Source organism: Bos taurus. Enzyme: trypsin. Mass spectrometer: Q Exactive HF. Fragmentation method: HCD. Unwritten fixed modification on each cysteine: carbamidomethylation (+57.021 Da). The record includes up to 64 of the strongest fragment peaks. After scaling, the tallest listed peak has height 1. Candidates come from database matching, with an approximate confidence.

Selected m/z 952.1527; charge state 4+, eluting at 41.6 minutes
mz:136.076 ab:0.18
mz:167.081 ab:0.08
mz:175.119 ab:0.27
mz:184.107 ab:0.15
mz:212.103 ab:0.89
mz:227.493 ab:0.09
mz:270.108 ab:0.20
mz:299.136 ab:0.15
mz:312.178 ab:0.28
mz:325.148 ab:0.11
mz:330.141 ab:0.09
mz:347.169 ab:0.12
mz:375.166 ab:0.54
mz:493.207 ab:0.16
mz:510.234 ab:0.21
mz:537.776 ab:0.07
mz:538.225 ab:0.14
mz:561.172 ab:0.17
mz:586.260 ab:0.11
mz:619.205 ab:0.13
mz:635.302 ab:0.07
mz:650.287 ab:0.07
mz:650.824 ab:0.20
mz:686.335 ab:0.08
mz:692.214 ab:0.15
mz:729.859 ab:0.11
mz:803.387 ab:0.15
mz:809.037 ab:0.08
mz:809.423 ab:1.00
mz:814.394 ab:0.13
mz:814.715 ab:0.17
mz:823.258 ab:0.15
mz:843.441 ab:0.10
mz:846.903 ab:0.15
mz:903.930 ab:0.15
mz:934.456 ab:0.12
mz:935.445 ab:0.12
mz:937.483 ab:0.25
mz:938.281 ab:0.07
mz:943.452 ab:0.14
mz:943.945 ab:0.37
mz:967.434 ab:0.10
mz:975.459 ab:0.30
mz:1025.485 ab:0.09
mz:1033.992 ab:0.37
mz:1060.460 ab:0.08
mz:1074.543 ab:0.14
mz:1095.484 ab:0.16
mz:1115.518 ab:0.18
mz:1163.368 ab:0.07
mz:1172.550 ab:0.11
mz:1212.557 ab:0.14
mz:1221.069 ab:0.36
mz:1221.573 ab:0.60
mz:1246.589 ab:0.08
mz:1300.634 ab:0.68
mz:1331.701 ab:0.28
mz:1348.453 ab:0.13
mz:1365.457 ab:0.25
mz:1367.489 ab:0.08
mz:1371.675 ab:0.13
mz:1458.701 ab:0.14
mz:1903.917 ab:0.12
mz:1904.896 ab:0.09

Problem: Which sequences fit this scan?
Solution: DGPMCMMDNQGGAPNYYPNSFSAPEHQPSALEHR
How sure: 0.99

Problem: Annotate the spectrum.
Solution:
y1: 175.119
y2: 312.178
y7: 809.423
y8: 937.483
y9: 1074.543
y9^2: 537.776
y11: 1300.634
y11^2: 650.824
y12: 1371.675
y12^2: 686.335
y13: 1458.701
y13^2: 729.859
y14^2: 803.387
y15^2: 846.903
y16^2: 903.930
y17: 1903.917
y17^3: 635.302
y18^2: 1033.992
y19^2: 1115.518
y20^2: 1172.550
y21^2: 1221.069
y21^3: 814.394
b3: 270.108
b5: 561.172
b6: 692.214
b7: 823.258
b8: 938.281
b13: 1365.457
y17-H2O^2: 943.452
y17-NH3^2: 943.945
y18-NH3^2: 1025.485
y21-NH3^2: 1212.557
b10-NH3: 1163.368
b13-NH3: 1348.453
int. PN-CO: 184.107
int. PN: 212.103
int. PNS: 299.136
int. PNY: 375.166
int. PNYY: 538.225
Y immonium: 136.076
y21^2 iso1: 1221.573

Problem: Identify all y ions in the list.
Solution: y1, y2, y7, y8, y9, y11, y12, y13, y14, y15, y16, y17, y18, y19, y20 and y21.

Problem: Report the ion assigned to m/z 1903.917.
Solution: m/z 1903.917, ion y17, the last 17 residues (PNSFSAPEHQPSALEHR), charge 1+.

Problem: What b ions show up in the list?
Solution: b3, b5, b6, b7, b8 and b13.